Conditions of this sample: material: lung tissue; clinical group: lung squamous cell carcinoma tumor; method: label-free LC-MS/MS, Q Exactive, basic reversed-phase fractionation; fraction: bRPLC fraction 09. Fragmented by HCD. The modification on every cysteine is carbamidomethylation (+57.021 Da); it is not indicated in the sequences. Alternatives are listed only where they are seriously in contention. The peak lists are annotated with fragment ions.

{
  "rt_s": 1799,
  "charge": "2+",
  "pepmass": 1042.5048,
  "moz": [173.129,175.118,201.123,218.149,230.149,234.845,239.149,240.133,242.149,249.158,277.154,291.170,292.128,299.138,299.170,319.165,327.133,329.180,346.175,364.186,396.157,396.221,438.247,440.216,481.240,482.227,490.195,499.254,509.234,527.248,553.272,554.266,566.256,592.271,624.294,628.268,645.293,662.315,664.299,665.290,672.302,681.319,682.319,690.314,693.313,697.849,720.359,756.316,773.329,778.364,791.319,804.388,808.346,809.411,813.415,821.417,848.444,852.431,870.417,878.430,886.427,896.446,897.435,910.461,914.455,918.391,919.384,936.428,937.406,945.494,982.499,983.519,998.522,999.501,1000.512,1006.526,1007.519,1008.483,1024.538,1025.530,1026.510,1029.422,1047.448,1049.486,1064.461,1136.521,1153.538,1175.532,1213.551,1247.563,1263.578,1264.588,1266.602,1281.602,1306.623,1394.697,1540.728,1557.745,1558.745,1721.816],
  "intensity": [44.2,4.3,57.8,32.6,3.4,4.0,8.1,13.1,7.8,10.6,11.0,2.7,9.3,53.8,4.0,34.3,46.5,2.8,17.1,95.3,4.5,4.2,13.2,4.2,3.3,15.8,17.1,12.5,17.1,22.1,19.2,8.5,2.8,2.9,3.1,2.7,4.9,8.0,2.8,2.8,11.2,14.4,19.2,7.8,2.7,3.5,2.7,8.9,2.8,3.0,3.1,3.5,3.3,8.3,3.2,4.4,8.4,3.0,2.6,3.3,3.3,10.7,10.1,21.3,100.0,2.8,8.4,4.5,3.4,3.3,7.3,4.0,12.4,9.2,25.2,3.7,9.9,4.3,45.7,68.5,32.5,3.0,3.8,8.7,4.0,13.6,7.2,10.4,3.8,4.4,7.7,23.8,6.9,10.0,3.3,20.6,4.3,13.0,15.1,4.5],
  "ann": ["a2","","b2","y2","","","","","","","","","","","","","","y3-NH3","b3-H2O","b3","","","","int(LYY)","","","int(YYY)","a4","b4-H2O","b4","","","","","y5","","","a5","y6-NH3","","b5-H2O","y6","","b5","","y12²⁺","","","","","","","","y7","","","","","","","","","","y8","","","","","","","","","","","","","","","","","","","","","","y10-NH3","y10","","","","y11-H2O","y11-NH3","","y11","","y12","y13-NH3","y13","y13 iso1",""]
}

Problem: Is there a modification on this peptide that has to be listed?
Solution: Negative.

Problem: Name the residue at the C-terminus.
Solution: Alanine, A.

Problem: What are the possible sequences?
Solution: SLYYYIQQDTKGDYQKA (99%)

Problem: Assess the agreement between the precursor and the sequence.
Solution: Since the calculated m/z is 1042.5022, the error works out to +2.5 ppm.

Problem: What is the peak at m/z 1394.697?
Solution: m/z 1394.697 is assigned as y12, that is, the last 12 residues (IQQDTKGDYQKA), charge 1+.

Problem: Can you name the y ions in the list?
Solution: y2, y5, y6, y7, y8, y10, y11, y12 and y13.